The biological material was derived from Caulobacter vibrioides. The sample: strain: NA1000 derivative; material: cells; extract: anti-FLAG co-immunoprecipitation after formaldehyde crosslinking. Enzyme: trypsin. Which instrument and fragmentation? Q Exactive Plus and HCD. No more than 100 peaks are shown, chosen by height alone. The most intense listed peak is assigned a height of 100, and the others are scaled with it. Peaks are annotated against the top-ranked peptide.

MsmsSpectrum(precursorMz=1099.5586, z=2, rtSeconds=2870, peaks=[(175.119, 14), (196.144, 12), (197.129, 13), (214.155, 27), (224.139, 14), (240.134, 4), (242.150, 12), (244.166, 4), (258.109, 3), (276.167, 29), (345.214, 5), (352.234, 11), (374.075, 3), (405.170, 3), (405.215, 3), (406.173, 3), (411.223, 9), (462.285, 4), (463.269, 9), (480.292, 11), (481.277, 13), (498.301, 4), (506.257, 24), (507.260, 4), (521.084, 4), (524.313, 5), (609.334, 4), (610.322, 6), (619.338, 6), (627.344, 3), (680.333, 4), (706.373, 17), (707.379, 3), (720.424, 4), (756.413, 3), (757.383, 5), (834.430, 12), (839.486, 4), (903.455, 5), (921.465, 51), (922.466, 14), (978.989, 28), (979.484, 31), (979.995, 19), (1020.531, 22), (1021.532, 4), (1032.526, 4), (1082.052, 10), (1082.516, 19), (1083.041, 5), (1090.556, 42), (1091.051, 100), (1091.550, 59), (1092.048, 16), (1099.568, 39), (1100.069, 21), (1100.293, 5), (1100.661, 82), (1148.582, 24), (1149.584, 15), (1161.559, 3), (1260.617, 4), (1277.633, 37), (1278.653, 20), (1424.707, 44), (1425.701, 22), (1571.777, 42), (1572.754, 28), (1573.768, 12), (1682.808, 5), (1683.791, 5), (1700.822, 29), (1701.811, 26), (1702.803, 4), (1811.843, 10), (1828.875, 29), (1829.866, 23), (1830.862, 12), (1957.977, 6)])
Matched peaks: 1091.051: precursor-NH3 2+, 1091.550: precursor-NH3 2+ 13C, 921.465: b7, 1424.707: y12, 1571.777: y13, 1090.556: precursor-H2O 2+, 1277.633: b10, 979.484: y16 2+ 13C, 276.167: y2, 1700.822: y14, 1828.875: y15, 978.989: y16 2+, 214.155: a2, 1701.811: y14 13C, 506.257: y4, 1148.582: y10, 1829.866: y15 13C, 1020.531: y9, 1425.701: y12 13C, 979.995: y16 2+ 13C2, 706.373: y6, 1092.048: precursor-NH3 2+ 13C2, 1149.584: y10 13C, 224.139: b2-H2O, 175.119: y1, 922.466: b7 13C, 481.277: b4-NH3, 834.430: y7, 242.150: b2, 1830.862: y15 13C2, 480.292: b4-H2O, 352.234: b3-H2O, 1811.843: y15-NH3, 619.338: y5, 610.322: b5-NH3, 903.455: b7-H2O, 757.383: b6-NH3, 1683.791: y14-NH3, 1682.808: y14-H2O, 1021.532: y9 13C, 609.334: b5-H2O, 1702.803: y14 13C2, 498.301: b4, 1260.617: b10-NH3, 1032.526: b8-H2O, 507.260: y4 13C, 1161.559: b9-NH3, 258.109: internal QE, 405.215: y3, 707.379: y6 13C, 627.344: b5, 756.413: b6-H2O
Likeliest peptide: QIKQEFFEQVSQSITETR 0.99
Chemical formula: C96H152N26O33
Calculated mass: 2197.1015 Da
Matched intensity: 74%
Bonds covered: 16 of 17
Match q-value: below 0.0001
Species: Caulobacter vibrioides
Measured neutral mass: 2197.103 Da